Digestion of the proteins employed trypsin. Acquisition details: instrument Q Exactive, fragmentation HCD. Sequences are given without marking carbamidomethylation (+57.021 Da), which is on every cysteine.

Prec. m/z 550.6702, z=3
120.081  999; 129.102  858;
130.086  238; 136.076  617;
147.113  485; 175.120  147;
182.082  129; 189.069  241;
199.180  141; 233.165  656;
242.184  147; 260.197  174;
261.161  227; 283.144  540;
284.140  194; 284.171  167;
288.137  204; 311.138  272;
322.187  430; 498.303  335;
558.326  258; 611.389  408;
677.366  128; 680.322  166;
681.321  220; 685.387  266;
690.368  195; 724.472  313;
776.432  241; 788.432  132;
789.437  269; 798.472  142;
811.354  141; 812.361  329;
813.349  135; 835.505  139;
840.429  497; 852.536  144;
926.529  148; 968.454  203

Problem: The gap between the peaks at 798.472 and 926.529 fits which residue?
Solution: It works out to 128.057, which fits glutamine (Q) (residue mass 128.059).

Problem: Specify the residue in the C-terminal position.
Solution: K (lysine).

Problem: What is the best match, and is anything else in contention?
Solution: IKLDQSLQIITLHK
Reliability: 0.99

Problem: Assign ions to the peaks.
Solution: 129.10 -> y1-18, 130.09 -> y1-17, 147.11 -> y1, 242.18 -> b2, 284.17 -> y2, 498.30 -> y4, 611.39 -> y5, 685.39 -> b6, 724.47 -> y6, 798.47 -> b7, 835.51 -> y7-17, 852.54 -> y7, 926.53 -> b8

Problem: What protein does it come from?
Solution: Papilin (PSYICH_LOCUS11658, A0A9P0D704), residues 2487 to 2500.